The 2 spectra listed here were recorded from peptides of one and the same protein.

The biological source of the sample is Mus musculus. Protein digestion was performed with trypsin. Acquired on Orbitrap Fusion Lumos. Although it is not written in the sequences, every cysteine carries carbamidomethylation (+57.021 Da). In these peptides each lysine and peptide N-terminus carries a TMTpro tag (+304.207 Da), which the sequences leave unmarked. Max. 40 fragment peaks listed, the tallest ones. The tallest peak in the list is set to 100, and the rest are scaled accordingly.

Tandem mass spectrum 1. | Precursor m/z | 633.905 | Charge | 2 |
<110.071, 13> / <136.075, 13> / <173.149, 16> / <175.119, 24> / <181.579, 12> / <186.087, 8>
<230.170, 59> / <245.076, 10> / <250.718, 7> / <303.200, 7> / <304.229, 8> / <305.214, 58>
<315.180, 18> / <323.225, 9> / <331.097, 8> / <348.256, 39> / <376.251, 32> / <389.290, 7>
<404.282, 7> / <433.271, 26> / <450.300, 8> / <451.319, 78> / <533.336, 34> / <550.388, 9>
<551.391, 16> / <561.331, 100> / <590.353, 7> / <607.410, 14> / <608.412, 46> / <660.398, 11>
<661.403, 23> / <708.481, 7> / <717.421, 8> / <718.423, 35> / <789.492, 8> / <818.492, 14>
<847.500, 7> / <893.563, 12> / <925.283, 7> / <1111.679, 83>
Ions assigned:
b3	561.331
y1	451.319
intact tag	305.214
a1	348.256
a3	533.336
b1	376.251
b2	433.271
y3	607.410
b4	660.398
y2	550.388
b5	717.421
Hits: {"AGQVGVK": 0.99}

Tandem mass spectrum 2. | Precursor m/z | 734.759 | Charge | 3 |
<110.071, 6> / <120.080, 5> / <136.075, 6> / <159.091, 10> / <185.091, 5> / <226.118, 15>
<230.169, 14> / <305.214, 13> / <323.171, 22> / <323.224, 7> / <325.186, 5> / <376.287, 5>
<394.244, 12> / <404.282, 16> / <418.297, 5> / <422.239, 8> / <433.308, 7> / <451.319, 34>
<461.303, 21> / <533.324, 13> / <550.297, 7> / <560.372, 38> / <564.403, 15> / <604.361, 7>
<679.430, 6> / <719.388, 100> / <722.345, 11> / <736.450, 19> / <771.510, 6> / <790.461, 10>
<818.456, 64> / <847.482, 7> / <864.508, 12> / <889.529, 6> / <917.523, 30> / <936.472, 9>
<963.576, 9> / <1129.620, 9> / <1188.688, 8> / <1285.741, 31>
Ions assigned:
b4	719.388
b5	818.456
y1	451.319
y9	1285.741
b6	917.523
internal-PPQ	323.171
y4	736.450
b1	404.282
y2	564.403
internal-PQ	226.118
intact tag	305.214
b2	533.324
y5	864.508
a5	790.461
y6	963.576
internal-VPPQ	422.239
y8	1188.688
b3	604.361
internal-PPQVQ	550.297
y5-NH3	847.482
y1-H2O	433.308
a6	889.529
y3	679.430
a1	376.287
internal-PQV	325.186
Hits: {"VEADVVPPQVQGDLK": 0.99}

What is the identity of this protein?
AHNAK nucleoprotein 2 (Ahnak2, A0A7N9VR94).